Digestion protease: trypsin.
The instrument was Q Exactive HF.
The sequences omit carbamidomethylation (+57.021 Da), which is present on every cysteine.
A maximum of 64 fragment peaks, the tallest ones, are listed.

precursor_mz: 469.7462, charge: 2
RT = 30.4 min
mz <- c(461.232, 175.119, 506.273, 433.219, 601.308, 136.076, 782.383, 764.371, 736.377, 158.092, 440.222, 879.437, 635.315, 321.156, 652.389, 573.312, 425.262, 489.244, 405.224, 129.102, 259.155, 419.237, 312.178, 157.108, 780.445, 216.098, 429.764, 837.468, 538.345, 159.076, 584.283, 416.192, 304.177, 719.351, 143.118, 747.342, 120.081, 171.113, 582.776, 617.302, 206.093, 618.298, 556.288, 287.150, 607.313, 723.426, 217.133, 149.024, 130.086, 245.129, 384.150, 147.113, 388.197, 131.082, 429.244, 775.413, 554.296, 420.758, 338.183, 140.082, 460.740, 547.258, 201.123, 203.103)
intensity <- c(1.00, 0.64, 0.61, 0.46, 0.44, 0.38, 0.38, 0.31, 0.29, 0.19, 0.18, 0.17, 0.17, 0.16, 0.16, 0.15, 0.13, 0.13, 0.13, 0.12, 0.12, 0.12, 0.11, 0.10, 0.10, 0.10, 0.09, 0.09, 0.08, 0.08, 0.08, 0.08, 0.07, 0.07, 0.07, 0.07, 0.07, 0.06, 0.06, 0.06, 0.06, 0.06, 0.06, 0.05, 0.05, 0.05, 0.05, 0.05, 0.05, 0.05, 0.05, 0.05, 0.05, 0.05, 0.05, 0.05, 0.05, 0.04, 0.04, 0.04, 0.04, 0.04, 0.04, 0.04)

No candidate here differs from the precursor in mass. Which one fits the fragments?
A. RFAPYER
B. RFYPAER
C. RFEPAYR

C
The b and y ion matches total 5 for A, 5 for B and 9 for C.

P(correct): 0.99
What each peak is:
| m/z | ion |
|---|---|
| 175.119 | y1 |
| 338.183 | y2 |
| 506.273 | y4 |
| 635.315 | y5 |
| 782.383 | y6 |
| 304.177 | b2 |
| 433.219 | b3 |
| 601.308 | b5 |
| 764.371 | b6 |
| 157.108 | y1-H2O |
| 158.092 | y1-NH3 |
| 321.156 | y2-NH3 |
| 489.244 | y4-NH3 |
| 245.129 | y4-NH3^2+ |
| 617.302 | y5-H2O |
| 287.150 | b2-NH3 |
| 416.192 | b3-NH3 |
| 584.283 | b5-NH3 |
| 747.342 | b6-NH3 |
| 405.224 | a3 |
| 573.312 | a5 |
| 736.377 | a6 |
| 460.740 | prec-H2O^2+ |
| 461.232 | prec-NH3^2+ |
| 120.081 | imm. F |
| 136.076 | imm. Y |